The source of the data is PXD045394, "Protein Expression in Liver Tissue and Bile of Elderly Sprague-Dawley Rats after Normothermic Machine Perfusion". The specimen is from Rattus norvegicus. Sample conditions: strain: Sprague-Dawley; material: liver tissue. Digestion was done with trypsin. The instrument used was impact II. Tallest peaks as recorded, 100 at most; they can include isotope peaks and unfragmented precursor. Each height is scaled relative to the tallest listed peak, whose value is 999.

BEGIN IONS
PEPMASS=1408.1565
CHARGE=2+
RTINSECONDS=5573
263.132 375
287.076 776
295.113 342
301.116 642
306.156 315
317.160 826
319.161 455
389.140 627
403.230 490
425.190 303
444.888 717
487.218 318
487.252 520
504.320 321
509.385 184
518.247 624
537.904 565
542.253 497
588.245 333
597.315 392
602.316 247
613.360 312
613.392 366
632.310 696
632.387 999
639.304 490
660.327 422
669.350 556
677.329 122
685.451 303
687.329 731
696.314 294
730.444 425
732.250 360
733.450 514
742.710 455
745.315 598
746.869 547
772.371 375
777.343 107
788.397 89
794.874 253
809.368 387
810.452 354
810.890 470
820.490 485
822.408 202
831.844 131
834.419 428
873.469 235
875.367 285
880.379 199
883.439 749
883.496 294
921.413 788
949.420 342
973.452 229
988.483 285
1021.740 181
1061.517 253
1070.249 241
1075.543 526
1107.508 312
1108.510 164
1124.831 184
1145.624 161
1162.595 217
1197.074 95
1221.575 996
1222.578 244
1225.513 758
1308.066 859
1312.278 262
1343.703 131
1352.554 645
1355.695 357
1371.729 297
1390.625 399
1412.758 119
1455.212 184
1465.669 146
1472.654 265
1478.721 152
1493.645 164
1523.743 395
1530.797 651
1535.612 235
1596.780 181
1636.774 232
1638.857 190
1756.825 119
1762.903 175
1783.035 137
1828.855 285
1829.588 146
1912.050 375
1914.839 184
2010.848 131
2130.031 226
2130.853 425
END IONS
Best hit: TDVTNGVTLSSNFQMLWDQTSSEVR
How sure: probable, 90%
Other possibilities: n/a
Molecular formula: C119H187N33O44S
Theoretical neutral mass: 2814.3130 Da
Error: -5.2 ppm
Intensity explained: 14%
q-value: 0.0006
Order taken from the database: T1-V7, T8-L9, N12-L16, D18-S22, E23-R25
Explained peaks: 403.23 is y_3 | 660.33 is y_6-H2O | 687.33 is b_7 | 788.40 is y_7-H2O | 883.44 is b_9-H2O | 921.41 is y_8 | 949.42 is y_16-NH3^2 | 988.48 is b_10 | 1075.54 is b_11 | 1107.51 is y_9 | 1108.51 is y_9 13C | 1914.84 is y_16